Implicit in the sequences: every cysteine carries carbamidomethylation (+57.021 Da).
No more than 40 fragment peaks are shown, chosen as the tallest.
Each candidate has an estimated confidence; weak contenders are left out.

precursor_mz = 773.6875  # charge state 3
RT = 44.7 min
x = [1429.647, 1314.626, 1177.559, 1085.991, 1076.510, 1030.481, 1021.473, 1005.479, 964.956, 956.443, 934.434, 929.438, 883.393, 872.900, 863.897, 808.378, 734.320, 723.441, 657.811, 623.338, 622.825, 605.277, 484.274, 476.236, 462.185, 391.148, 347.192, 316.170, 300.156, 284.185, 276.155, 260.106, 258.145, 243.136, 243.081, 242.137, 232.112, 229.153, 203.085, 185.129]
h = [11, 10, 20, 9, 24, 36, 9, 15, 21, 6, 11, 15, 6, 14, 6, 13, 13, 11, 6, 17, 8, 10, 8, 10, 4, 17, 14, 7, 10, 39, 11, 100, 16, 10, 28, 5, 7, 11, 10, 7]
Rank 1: MQMALESVDHTAASIEEEAEK (99%)
Modified residues: none; Mass error: +0.0 ppm; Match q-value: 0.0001; Protein: PspA/IM30 family protein (MXAN_5703, Q1D0I2); Position in protein: 184-204; Stretches of unproven order: M1-Q2, S7-V8, S14-I15, E20-K21
Peaks accounted for: {"185.13": "internal AL", "203.09": "internal MA", "232.11": "a(2)", "243.08": "b(2)-NH3", "243.14": "internal LE", "258.15": "y(2)-H2O", "260.11": "b(2)", "276.16": "y(2)", "316.17": "internal MAL", "347.19": "y(3)", "391.15": "b(3)", "462.19": "b(4)", "476.24": "y(4)", "605.28": "y(5)", "657.81": "y(12)++", "734.32": "y(6)", "808.38": "y(15)++", "863.90": "y(16)-H2O++", "872.90": "y(16)++", "929.44": "y(17)++", "934.43": "y(8)", "956.44": "y(18)-NH3++", "964.96": "y(18)++", "1005.48": "y(9)", "1021.47": "y(19)-H2O++", "1030.48": "y(19)++", "1076.51": "y(10)", "1085.99": "y(20)-NH3++", "1177.56": "y(11)", "1314.63": "y(12)", "1429.65": "y(13)"}

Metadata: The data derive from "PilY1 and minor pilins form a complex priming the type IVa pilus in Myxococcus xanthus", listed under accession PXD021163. The sample was obtained from Myxococcus xanthus DK 1622. Recorded for this sample: strain: DK1622 derivative. Proteins were proteolysed with trypsin. Instrument: Q Exactive.